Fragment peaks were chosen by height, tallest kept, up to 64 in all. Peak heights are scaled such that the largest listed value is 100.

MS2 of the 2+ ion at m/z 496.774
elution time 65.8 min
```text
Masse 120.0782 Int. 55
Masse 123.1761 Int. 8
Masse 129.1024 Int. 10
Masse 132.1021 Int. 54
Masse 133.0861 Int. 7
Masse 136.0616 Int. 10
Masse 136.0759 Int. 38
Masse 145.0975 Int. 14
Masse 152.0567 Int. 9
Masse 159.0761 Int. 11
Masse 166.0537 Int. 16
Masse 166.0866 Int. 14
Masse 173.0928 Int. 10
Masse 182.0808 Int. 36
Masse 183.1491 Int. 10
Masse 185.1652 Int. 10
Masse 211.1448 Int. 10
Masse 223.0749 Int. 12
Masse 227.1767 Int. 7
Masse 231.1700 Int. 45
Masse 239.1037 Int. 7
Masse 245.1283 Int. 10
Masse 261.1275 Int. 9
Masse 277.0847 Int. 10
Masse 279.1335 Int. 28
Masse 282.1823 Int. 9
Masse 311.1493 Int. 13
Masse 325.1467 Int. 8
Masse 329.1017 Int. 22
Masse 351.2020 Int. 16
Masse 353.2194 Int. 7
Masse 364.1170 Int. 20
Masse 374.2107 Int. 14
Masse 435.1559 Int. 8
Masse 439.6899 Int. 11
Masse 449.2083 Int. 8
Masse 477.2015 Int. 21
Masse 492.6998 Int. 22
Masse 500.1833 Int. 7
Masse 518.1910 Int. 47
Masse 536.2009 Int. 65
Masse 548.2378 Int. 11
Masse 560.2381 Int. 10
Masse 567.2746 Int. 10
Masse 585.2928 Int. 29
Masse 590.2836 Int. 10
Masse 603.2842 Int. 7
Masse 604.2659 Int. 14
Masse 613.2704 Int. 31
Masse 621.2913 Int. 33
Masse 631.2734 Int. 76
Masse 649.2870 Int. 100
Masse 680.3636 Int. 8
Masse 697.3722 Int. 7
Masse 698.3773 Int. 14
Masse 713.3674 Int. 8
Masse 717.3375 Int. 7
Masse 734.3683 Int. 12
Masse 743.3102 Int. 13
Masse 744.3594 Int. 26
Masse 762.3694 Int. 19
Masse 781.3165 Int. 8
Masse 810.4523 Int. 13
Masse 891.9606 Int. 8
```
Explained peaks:
y1 132.10
y2 231.17
b2 173.09
b5 536.20
b6 649.29
b7 762.37
b5-H2O 518.19
b6-H2O 631.27
b7-H2O 744.36
a2 145.10
a6 621.29
int(SEM(+15.99)) 364.12
int(M(+15.99)IL) 374.21
int(ASEM(+15.99)) 435.16
int(SEM(+15.99)I) 477.20
Peptide: TASEM(+15.99)ILVL (prob. 0.98)
PTMs: oxidation on M5
Molecular formula: C43H77N9O15S
Monoisotopic mass: 991.5260 Da
Bonds covered: 5 of 8
From protein: Serine/threonine-protein kinase 17A (STK17A, Q9UEE5)
Residues: 130-138
Observed mass: 991.533 Da

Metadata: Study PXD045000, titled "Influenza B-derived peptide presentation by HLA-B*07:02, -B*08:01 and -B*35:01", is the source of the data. Sample source (organism): Homo sapiens. Recorded for this sample: strain: C1R.B*35:01; material: B-lymphoblastoid cells; genotype: transfected with HLA-B*35:01; treatment: uninfected; extract: HLA class I peptides immunopurified with W6/32 antibody; fraction: pool 2. The peptides went into the measurement without being digested by a protease. The instrument was Q Exactive.